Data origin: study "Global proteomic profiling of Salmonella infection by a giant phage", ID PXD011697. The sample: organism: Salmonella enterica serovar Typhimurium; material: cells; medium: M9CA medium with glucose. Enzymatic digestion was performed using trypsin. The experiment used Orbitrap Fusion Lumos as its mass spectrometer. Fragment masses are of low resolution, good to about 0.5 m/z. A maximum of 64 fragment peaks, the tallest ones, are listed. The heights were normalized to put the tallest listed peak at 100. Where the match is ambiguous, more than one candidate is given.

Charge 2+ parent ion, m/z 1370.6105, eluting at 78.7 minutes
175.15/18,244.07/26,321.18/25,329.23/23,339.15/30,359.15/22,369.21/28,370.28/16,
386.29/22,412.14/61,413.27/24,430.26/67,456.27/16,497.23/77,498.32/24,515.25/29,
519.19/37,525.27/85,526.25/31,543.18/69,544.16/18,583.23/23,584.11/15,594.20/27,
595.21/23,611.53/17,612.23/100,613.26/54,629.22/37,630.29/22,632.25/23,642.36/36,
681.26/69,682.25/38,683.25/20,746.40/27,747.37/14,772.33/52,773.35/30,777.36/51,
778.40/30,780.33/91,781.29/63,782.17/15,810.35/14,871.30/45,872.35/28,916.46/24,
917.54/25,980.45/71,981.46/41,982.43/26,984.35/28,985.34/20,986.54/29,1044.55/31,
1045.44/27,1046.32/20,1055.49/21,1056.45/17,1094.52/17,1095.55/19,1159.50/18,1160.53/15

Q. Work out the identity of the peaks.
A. y1 (175.15) | y4 (526.25) | y5 (583.23) | y7 (810.35) | y9 (1044.55) | b4 (369.21) | b5 (497.23) | b6 (612.23) | b7 (772.33) | b8 (871.30) | b9 (984.35) | b10 (1055.49) | b6-H2O (594.20) | b5 M+1 (498.32) | b7 M+1 (773.35) | b8 M+1 (872.35) | b9 M+1 (985.34) | b10 M+1 (1056.45)

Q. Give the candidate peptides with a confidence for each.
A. [Gln->pyro-Glu]-QAADQDC[Carbamidomethyl]VLALEDVANPHNLGGM[Oxidation]M[Oxidation]R (99%)

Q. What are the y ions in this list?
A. y1, y4, y5, y7 and y9.